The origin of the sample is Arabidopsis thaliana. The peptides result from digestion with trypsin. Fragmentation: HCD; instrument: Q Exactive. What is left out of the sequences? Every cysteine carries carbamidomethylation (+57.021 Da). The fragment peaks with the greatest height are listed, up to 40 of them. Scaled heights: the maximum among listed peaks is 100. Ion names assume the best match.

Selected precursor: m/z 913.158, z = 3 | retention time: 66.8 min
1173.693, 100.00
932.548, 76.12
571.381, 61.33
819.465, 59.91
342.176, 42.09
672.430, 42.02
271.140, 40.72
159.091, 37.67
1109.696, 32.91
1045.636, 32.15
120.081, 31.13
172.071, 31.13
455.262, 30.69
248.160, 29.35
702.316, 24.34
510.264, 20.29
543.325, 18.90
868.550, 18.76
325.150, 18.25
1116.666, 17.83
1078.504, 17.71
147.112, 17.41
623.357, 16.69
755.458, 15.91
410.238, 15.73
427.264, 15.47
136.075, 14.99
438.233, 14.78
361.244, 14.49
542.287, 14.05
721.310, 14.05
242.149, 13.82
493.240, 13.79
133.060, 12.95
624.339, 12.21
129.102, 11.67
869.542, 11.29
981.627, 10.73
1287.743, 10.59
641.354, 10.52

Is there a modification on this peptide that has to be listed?
Yes: oxidation on M9 and oxidation on M20.

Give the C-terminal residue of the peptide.
Lysine [K].

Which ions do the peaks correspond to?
{"147.112": "y(1)", "248.160": "y(2)", "361.244": "y(3)", "571.381": "y(5)", "672.430": "y(6)", "819.465": "y(7)", "410.238": "y(7)^2+", "932.548": "y(8)", "1045.636": "y(9)", "1116.666": "y(10)", "1173.693": "y(11)", "172.071": "b(2)", "271.140": "b(3)", "342.176": "b(4)", "455.262": "b(5)", "542.287": "b(6)", "641.354": "b(7)", "129.102": "y(1)-18", "868.550": "y(8)-64", "981.627": "y(9)-64", "1109.696": "y(11)-64", "325.150": "b(4)-17", "438.233": "b(5)-17", "623.357": "b(7)-18", "624.339": "b(7)-17", "427.264": "a(5)", "242.149": "int(IGA)"}

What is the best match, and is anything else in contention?
GNVALSVLM[Oxidation]TTCSTIGAIIM[Oxidation]TPLLTK (confidence 99%)

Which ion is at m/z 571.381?
Ion: y(5). m/z: 571.381. Corresponds to the last 5 residues (PLLTK), charge 1+.